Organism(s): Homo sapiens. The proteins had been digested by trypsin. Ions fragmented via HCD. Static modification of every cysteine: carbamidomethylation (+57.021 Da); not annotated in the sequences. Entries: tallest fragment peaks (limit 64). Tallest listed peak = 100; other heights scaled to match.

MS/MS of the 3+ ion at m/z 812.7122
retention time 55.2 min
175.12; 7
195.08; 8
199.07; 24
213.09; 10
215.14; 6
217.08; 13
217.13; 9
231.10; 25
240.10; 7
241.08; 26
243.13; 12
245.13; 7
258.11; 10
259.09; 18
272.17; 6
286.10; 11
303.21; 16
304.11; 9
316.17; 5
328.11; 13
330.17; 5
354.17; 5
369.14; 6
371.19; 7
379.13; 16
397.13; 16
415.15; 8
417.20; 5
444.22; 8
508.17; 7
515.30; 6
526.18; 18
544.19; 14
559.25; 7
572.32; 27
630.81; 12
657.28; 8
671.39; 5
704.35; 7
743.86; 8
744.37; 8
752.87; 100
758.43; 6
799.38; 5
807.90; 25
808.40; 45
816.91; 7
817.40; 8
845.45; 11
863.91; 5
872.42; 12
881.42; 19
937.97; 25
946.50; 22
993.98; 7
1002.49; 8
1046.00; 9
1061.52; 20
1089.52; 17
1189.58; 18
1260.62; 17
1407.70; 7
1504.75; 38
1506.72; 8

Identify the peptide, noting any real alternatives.
1) EESSELEQPFAQDTSSVGPDRK: 99%

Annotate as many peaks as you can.
m/z 199.07: int. ES-H2O
m/z 213.09: int. PD
m/z 215.14: int. EL-CO
m/z 217.08: int. ES
m/z 217.13: int. PF-CO
m/z 231.10: a2
m/z 240.10: int. EQ-H2O
m/z 241.08: b2-H2O
m/z 243.13: int. EL
m/z 245.13: int. PF
m/z 258.11: int. EQ
m/z 259.09: b2
m/z 286.10: int. ESS-H2O
m/z 303.21: y2
m/z 304.11: int. ESS
m/z 316.17: int. PFA
m/z 328.11: b3-H2O
m/z 330.17: int. SEL
m/z 371.19: y7-NH3++
m/z 415.15: b4-H2O
m/z 417.20: int. SSEL
m/z 444.22: int. QPFA
m/z 515.30: y4
m/z 544.19: b5-H2O
m/z 559.25: int. PFAQD
m/z 572.32: y5
m/z 630.81: y12++
m/z 657.28: b6-H2O
m/z 671.39: y6
m/z 704.35: y13++
m/z 743.86: y14-H2O++
m/z 744.37: y14-NH3++
m/z 752.87: y14++
m/z 807.90: y15-H2O++
m/z 808.40: y15-NH3++
m/z 816.91: y15++
m/z 817.40: y15++ iso1
m/z 845.45: y8
m/z 872.42: y16-H2O++
m/z 881.42: y16++
m/z 937.97: y17++
m/z 946.50: y9
m/z 993.98: y18-NH3++
m/z 1002.49: y18++
m/z 1046.00: y19++
m/z 1061.52: y10
m/z 1089.52: y20++
m/z 1189.58: y11
m/z 1260.62: y12
m/z 1407.70: y13
m/z 1504.75: y14

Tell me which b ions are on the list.
b2.

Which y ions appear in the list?
y2, y4, y5, y6, y8, y9, y10, y11, y12, y13, y14, y15, y16, y17, y18, y19 and y20.